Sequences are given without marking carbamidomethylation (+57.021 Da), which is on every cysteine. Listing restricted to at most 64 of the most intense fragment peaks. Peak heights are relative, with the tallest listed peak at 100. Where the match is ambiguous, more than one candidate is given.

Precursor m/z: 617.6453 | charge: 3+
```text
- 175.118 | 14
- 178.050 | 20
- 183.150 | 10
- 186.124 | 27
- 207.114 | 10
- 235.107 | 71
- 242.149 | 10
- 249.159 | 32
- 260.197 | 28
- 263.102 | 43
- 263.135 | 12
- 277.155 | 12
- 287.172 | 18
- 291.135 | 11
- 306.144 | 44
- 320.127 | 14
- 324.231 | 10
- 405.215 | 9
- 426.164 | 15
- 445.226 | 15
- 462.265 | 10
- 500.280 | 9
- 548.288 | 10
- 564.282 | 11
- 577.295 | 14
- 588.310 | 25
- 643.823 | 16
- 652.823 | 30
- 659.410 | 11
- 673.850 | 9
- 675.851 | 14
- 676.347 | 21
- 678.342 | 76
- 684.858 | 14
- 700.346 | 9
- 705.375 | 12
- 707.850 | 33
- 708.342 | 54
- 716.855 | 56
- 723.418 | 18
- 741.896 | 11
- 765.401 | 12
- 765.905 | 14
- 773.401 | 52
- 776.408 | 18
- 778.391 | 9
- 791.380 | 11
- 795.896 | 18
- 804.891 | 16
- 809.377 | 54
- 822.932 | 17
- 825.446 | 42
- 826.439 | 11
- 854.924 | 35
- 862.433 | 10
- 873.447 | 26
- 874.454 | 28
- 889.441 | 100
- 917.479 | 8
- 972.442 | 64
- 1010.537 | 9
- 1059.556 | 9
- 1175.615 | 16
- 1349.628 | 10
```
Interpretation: AAYLQETGKPLDEM[+15.9949]LR
Chance of being right: 99%
Calculated monoisotopic mass: 1849.9244 Da
Precursor mass error: -5.6 ppm
Explained intensity: 43%
Bonds covered: 9 of 15
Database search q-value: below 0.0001
Order taken from the database: T7-K9, L11-D12, E13-L15
Labelled peaks:
- 175.12: y1
- 287.17: int. TGK
- 306.14: b3
- 405.22: int. YLQ
- 445.23: y7^2
- 500.28: y4-CH4SO
- 564.28: y4
- 588.31: y10^2
- 643.82: y11-H2O^2
- 652.82: y11^2
- 684.86: y12-CH4SO^2
- 700.35: b13-NH3^2
- 707.85: y12-H2O^2
- 708.34: y12-NH3^2
- 716.86: y12^2
- 773.40: y13^2
- 822.93: y14-CH4SO^2
- 825.45: y7-CH4SO
- 854.92: y14^2
- 889.44: y7
- 1059.56: b10
- 1175.62: y10
Likely also present: DFYMTDSISR (2+), giving b2 263.10, b3 426.16, y4 462.27, y5 577.30, y6 678.34, y7 809.38, y8 972.44

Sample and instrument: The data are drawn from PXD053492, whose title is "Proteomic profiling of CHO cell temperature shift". Species: Cricetulus griseus. The digesting enzyme was trypsin. Spectra from Orbitrap Eclipse, fragmentation method HCD.